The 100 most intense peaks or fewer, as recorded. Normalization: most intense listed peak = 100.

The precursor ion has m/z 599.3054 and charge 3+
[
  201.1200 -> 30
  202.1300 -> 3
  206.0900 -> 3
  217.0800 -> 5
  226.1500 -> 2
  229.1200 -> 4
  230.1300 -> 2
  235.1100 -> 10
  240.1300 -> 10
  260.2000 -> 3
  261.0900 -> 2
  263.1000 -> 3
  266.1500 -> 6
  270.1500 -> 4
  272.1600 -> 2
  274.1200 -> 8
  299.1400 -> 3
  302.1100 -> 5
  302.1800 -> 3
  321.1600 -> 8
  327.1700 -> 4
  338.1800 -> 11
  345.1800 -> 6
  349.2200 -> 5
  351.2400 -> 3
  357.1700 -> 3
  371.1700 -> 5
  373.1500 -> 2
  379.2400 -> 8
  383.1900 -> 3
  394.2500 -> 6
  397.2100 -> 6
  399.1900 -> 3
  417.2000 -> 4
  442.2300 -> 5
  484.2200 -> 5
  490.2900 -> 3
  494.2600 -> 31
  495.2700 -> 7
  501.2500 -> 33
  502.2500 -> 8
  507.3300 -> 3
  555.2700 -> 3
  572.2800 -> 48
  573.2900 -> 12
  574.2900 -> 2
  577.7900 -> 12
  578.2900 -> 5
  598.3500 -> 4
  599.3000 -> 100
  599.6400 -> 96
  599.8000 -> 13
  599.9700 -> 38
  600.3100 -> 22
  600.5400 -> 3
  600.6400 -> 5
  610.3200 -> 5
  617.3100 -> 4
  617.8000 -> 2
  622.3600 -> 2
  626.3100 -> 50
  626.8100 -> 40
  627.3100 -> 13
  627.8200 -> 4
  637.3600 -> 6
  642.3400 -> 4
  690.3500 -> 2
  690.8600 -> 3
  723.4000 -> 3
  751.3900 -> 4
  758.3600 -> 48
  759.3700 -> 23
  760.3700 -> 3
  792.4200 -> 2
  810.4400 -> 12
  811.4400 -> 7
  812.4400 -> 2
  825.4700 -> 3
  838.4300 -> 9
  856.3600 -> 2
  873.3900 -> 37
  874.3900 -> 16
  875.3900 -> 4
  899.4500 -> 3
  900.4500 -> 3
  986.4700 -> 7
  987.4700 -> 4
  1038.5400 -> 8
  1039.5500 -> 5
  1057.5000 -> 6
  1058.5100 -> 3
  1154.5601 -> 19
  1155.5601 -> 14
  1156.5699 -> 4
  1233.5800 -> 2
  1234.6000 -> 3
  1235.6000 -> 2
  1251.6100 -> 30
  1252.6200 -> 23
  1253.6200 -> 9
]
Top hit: SLSEKPPAIDWAYYR
Posterior probability: 99%
Alternatives: nothing close
Mods: none; Monoisotopic mass: 1794.8941 Da; Explained intensity: 83%; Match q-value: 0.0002; Neutral mass: 1794.894 Da
Annotated peaks:
b2	201.12
internal SE	217.08
internal PPA	266.15
b3-18	270.15
internal DW-28	274.12
internal DW	302.11
y2-17	321.16
y2	338.18
y5-17^2	371.17
internal DWA	373.15
b8-17^2	397.21
b4-18	399.19
b4	417.20
internal SEKP	442.23
y3-17	484.22
internal PPAID	494.26
y3	501.25
y3 M+1	502.25
y4	572.28
y9^2	577.79
y9^2 M+1	578.29
parent^3	599.30
parent^3 M+1	599.64
parent^3 M+2	599.97
parent^3 M+3	600.31
y10-18^2	617.31
y10-17^2	617.80
y10^2	626.31
y10^2 M+1	626.81
y10^2 M+2	627.31
b6	642.34
y11^2	690.35
y5	758.36
y5 M+1	759.37
y5 M+2	760.37
b8-18	792.42
b8	810.44
b8 M+1	811.44
b8 M+2	812.44
y6-17	856.36
y6	873.39
y6 M+1	874.39
y6 M+2	875.39
y7	986.47
y7 M+1	987.47
b10	1038.54
b10 M+1	1039.55
y8	1057.50
y8 M+1	1058.51
y9	1154.56
y9 M+1	1155.56
y9 M+2	1156.57
y10-18	1233.58
y10-17	1234.60
y10-17 M+1	1235.60
y10	1251.61
y10 M+1	1252.62
y10 M+2	1253.62

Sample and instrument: Organism(s): Rattus norvegicus. Peptides were produced with trypsin as the protease. Analysis was carried out on Q Exactive HF-X.